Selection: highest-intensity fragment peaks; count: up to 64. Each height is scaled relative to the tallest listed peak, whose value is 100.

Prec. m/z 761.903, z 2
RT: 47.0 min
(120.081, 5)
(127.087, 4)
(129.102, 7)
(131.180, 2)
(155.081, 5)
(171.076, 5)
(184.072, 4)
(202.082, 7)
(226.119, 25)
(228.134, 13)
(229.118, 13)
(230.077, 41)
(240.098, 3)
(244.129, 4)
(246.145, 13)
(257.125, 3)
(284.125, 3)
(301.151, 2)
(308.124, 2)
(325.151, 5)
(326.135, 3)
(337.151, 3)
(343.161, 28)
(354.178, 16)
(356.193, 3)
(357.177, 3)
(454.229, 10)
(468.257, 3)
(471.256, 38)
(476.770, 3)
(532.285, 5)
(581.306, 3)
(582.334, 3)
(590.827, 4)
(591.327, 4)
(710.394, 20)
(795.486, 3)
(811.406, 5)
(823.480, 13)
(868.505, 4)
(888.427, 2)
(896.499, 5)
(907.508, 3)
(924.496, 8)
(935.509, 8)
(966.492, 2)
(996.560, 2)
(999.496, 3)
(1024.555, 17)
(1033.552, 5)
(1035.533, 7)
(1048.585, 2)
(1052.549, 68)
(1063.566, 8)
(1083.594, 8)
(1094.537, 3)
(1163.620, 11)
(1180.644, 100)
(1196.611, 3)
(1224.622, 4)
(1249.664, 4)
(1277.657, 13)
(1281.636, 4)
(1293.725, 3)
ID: NDLPSQRIQPQQV
Confidence: almost certain, 99%
Modified residues: none | Share of listed intensity explained: 79% | Bond coverage: 9 of 12 | Source protein: Peroxisomal acyl-coenzyme A oxidase 1 (ACOX1, Q15067) | Residues: 456-468 | Protein's organism: Homo sapiens | Measured neutral mass: 1521.791 Da
Assignments:
  1180.64 y10
  1052.55 b9
  230.08 b2
  471.26 y4
  343.16 b3
  226.12 int QP
  710.39 int PSQRIQ
  1024.56 a9
  354.18 int QPQ
  246.15 y2
  229.12 y2-NH3
  228.13 y2-H2O
  1277.66 b11
  1163.62 y10-NH3
  454.23 y4-NH3
  924.50 b8
  1083.59 y9
  202.08 a2
  811.41 b7
  896.50 a8
  325.15 b3-H2O
  1249.66 a11
  591.33 y10²⁺ M+1
  868.51 y7
  590.83 y10²⁺
  326.14 b3-NH3
  356.19 y3-H2O
  582.33 int PSQRI
  357.18 y3-NH3
  1293.73 y11
  257.13 int QQ
  996.56 y8

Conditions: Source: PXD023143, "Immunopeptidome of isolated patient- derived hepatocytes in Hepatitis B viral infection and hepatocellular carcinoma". The sample analysed here came from Homo sapiens. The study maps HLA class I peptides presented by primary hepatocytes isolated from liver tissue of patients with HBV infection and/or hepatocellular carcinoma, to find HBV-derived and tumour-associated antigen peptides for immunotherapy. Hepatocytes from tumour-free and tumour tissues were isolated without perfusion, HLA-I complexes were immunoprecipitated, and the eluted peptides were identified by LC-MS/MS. Experimental condition: extract: HLA-I bound peptides (immunoprecipitation). Data were acquired on peptides that had not been treated with a protease. Setup: Orbitrap Fusion Lumos, HCD.